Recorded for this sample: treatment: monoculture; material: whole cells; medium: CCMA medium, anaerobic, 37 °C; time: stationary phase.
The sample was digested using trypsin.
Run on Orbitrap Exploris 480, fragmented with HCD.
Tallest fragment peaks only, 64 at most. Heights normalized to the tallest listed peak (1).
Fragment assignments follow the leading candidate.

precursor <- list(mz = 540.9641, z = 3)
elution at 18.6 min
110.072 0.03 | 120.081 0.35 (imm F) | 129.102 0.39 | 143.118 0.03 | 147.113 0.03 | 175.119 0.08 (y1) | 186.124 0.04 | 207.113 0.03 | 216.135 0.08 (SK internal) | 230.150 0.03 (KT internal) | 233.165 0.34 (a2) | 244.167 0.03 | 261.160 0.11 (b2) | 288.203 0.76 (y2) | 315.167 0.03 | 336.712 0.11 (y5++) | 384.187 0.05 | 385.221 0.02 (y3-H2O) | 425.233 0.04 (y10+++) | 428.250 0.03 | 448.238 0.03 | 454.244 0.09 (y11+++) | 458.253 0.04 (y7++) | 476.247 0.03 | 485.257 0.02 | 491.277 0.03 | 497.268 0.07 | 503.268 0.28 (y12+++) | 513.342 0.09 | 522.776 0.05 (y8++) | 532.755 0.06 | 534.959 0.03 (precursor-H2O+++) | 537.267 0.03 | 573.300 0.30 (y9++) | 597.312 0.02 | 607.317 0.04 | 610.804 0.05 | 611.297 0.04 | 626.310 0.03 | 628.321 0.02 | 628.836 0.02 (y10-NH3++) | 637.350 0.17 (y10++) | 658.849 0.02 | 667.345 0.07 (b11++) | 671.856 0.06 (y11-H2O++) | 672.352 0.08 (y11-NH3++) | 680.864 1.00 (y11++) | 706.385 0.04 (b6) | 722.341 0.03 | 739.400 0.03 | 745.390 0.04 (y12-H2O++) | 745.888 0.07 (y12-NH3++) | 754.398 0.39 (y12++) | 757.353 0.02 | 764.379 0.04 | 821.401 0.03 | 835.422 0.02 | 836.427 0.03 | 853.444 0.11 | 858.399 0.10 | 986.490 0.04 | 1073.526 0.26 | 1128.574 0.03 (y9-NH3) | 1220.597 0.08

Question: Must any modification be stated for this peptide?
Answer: The answer is no.

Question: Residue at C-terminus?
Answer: Arginine [R].

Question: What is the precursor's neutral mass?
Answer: With 1.00728 as the proton mass, (m/z − 1.00728) × 3 = 1619.870 Da.

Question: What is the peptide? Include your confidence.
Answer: IFSKTENEIRDLR, probability 0.99